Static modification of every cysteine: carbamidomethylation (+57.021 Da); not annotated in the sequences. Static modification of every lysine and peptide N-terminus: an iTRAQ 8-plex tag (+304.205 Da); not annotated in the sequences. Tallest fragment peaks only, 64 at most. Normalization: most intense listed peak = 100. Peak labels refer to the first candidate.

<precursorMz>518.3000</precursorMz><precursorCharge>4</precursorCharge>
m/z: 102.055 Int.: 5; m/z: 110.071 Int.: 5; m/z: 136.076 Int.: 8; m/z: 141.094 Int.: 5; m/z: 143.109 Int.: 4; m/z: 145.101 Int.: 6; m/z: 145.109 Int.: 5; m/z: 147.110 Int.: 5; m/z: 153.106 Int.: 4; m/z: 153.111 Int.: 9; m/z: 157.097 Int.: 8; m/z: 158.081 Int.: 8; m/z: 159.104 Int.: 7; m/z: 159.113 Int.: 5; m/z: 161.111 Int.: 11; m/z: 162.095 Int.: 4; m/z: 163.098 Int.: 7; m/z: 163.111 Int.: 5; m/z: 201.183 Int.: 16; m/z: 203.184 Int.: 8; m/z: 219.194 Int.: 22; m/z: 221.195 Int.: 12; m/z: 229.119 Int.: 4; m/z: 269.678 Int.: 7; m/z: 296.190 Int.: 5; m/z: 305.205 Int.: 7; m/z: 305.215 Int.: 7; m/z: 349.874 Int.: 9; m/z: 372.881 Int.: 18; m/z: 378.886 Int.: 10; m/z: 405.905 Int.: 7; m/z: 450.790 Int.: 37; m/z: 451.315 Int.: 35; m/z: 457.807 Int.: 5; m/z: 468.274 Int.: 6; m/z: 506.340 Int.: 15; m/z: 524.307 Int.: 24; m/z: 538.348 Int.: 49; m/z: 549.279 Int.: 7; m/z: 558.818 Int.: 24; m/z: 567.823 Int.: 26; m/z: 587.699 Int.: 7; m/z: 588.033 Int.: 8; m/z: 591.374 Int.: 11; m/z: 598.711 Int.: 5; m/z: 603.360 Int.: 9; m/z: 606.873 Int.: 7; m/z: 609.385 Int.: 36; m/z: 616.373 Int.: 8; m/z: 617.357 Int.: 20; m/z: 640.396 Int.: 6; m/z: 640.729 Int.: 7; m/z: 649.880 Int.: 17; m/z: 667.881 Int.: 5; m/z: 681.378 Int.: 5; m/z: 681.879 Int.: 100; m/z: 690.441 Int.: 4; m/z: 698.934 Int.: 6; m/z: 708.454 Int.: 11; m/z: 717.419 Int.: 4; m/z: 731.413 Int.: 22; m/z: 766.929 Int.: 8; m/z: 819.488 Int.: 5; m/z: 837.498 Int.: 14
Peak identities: 102.055 (imm. E), 136.076 (imm. Y), 229.119 (internal-VE), 269.678 (y2(2+)), 296.190 (y3-18(2+)), 305.215 (intact tag), 450.790 (b2(2+)), 451.315 (y1), 468.274 (b1), 524.307 (b3(2+)), 538.348 (y2), 558.818 (b4-18(2+)), 567.823 (b4(2+)), 591.374 (y3-18), 609.385 (y3), 617.357 (b5(2+)), 681.879 (b6(2+)), 690.441 (y4-18), 708.454 (y4), 731.413 (b7(2+)), 766.929 (b8(2+)), 819.488 (y5-18), 837.498 (y5)
Interpretation: YKM[Oxidation]SVEVASK (confidence 99%)
Formula: C71[13C]21H156N21[15N]3O26S
Mass error: -12.1 ppm
Explained intensity: 59%
Backbone bonds with an ion: 9 of 9
Neutral mass: 2069.171 Da
Stretches of unproven order: none

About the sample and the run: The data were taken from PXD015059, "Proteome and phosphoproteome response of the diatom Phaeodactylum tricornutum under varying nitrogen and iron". The origin of the sample is Phaeodactylum tricornutum. The sample: material: cells; fraction: fraction 3. Analysis was carried out on LTQ Orbitrap Velos.